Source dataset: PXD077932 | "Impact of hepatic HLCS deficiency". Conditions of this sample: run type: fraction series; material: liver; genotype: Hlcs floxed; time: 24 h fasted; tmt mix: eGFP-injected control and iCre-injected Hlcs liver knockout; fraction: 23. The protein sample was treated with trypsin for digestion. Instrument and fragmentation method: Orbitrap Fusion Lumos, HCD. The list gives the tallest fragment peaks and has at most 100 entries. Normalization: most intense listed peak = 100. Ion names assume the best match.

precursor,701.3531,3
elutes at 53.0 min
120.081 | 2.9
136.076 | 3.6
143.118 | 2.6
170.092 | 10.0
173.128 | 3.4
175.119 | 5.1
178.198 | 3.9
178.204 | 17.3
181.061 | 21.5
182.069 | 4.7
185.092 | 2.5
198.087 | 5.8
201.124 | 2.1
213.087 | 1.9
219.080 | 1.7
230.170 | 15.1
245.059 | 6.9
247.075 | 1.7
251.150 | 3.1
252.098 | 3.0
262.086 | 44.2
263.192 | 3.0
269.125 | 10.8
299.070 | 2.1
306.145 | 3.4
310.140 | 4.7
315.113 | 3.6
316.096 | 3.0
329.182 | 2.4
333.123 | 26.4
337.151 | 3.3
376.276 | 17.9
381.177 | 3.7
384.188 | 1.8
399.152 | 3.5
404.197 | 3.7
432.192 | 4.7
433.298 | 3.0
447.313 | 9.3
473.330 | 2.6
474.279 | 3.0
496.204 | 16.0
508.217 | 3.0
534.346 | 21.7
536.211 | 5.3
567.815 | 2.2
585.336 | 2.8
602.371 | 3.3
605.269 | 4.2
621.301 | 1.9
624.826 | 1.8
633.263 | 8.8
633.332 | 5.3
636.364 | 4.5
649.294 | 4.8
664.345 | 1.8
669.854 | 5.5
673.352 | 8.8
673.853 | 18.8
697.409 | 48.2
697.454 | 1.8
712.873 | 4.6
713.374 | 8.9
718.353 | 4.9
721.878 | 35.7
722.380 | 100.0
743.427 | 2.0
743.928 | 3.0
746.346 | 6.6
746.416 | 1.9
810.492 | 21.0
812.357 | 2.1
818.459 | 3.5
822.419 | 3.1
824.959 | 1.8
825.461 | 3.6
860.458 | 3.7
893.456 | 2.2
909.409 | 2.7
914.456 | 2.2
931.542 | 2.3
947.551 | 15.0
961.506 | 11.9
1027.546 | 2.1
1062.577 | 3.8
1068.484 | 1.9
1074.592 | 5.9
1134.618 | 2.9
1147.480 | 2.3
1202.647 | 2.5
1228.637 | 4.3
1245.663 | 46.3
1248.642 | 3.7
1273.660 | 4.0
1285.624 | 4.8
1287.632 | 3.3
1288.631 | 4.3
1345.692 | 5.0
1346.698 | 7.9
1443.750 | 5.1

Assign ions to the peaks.
mz,ion
376.276,y1
447.313,y2
534.346,y3
697.409,y4
810.492,y5
947.551,y6
474.279,y6^2+
1062.577,y7
1248.642,y9
624.826,y9^2+
1345.692,y10
673.352,y10^2+
721.878,y11^2+
262.086,b2
333.123,b3
432.192,b4
664.345,y10-H2O^2+
712.873,y11-H2O^2+
198.087,b2-CH4SO
245.059,b2-NH3
269.125,b3-CH4SO
315.113,b3-H2O
316.096,b3-NH3
404.197,a4
310.140,int DPP
381.177,int PPDA
399.152,int PDAD
496.204,int PPDAD
536.211,int PDADH
633.263,int PPDADH
649.294,int PDADHL
136.076,Y immonium
230.170,tag ion
1346.698,y10 isotope

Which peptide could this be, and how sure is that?
1. NM(+15.99)AVLDPPDADHLYSAK(+229.16), 0.99

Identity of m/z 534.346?
m/z: 534.346 | Ion: y3 | Description: the last 3 residues (SAK), charge 1+

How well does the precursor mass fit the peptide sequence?
The m/z calculates to 701.3524, so the error is +1.0 ppm.

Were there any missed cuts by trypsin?
None.

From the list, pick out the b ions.
b2, b3 and b4.